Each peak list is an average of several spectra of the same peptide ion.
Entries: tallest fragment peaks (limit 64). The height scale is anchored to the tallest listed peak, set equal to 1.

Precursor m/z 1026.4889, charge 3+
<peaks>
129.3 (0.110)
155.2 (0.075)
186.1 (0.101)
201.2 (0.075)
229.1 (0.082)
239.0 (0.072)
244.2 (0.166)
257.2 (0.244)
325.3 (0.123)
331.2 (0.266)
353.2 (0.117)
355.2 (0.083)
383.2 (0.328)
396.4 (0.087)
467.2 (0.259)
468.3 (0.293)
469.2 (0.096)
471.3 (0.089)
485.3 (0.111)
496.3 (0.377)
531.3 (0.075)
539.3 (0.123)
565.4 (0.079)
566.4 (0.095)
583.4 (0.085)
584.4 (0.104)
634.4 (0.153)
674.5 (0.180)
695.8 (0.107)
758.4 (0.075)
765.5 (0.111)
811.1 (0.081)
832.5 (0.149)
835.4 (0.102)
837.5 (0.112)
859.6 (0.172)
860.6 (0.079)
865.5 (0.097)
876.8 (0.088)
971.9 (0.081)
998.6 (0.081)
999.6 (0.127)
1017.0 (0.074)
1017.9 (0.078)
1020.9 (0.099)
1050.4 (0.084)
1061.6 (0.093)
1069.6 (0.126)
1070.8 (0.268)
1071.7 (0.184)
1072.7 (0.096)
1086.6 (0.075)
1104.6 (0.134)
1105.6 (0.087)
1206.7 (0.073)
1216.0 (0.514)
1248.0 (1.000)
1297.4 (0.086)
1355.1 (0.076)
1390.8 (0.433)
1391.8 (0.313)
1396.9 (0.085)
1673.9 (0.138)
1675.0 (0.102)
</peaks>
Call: QGAIDVPGLQYDM[Oxidation]PSVPSHAYSSTTQPSK
Probability: 90%
Mods: oxidation on M13; Monoisotopic mass: 3076.4448 Da; Bonds covered: 13 of 28; Order not fixed by the main ion series: Q1-G2, P7-Q10, Y11-M13, P14-V16, P17-S18, S22-Q26, P27-K29
Assigned peaks:
331.2 → y3
835.4 → y8
998.6 → y9
1069.6 → y10
1206.7 → y11
1390.8 → y13
1673.9 → y16
837.5 → y16++
1050.4 → y19++
1248.0 → y23++
832.5 → y23+++
1297.4 → y24++
865.5 → y24+++
1355.1 → y25++
186.1 → b2
257.2 → b3
485.3 → b5
584.4 → b6
353.2 → b4-NH3
467.2 → b5-H2O
468.3 → b5-NH3
566.4 → b6-H2O
229.1 → a3
1020.9 → parent-H2O+++
469.2 → b5-NH3 13C
1391.8 → y13 13C
1675.0 → y16 13C

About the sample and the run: The biological material was derived from Zea mays. Dissociation method: HCD. Fragments were measured at unit resolution, so match them within 0.5 m/z.